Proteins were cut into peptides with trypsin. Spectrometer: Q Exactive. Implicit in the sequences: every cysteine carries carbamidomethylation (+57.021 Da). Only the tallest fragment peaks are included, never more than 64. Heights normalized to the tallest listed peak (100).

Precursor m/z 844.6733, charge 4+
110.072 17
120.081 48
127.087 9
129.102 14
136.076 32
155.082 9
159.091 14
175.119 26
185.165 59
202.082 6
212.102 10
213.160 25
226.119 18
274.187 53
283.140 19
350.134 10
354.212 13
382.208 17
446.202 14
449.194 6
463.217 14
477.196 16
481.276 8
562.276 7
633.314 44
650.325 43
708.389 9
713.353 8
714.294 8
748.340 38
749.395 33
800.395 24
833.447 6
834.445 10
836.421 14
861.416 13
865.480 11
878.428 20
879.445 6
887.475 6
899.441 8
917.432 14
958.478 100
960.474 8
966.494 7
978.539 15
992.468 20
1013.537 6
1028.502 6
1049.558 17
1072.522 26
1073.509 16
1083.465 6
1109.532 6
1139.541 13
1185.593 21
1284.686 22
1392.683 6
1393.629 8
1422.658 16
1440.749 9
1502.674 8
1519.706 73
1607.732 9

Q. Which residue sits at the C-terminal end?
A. That is arginine (R).

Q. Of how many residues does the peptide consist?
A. Length: 31 residues.

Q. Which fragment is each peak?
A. 958.478 is y8 | 120.081 is imm F | 633.314 is y5 | 748.340 is y6 | 136.076 is imm Y | 175.119 is y1 | 1072.522 is y9 | 1284.686 is y11 | 1185.593 is y10 | 283.140 is int. PQG | 1049.558 is y19^2+ | 382.208 is int. PQGV | 477.196 is int. PTYD | 917.432 is b9 | 446.202 is b4 | 861.416 is y7 | 155.082 is b2 | 127.087 is a2 | 1440.749 is y13 | 1393.629 is b13 | 481.276 is int. PQGVV | 899.441 is b9-18 | 562.276 is y4 | 449.194 is y3 | 833.447 is y15^2+

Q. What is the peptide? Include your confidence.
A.
1. GPYQPTTTAPTYDFGLPQGVVLNPLDAICNR (secure)

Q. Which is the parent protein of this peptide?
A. L-ascorbate oxidase (LOC410365, A0A7M7GPP7), residues 458 to 488 (shared; other genes: 1).

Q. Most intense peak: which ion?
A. At m/z 958.478: y8, corresponding to the last 8 residues (PLDAICNR), charge 1+.